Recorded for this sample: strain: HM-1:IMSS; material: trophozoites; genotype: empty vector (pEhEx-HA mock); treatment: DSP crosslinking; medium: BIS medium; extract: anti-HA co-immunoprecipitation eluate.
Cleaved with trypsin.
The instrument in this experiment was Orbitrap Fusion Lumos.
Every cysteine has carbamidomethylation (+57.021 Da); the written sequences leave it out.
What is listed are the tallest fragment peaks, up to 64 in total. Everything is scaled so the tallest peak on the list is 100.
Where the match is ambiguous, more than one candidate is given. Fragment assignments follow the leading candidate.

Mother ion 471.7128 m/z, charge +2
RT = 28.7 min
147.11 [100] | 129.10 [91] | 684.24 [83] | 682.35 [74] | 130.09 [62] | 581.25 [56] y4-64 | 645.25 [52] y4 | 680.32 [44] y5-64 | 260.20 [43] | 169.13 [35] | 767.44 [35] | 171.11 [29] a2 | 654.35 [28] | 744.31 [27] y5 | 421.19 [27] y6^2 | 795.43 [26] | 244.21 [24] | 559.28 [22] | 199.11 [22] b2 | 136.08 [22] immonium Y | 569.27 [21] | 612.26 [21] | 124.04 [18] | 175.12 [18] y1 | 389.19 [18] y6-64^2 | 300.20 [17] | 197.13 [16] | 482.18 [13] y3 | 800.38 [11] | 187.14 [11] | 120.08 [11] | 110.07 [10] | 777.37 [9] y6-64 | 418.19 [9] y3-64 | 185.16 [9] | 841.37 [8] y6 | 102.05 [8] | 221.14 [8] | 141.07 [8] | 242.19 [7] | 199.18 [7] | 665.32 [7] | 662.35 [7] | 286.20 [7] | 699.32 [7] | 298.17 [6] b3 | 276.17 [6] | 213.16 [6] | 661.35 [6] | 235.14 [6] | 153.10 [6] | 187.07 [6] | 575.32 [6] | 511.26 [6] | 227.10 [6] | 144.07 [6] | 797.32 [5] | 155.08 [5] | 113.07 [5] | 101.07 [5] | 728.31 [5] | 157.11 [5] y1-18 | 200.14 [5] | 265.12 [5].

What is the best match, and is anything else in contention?
TPVYCM[Oxidation]R
How sure: high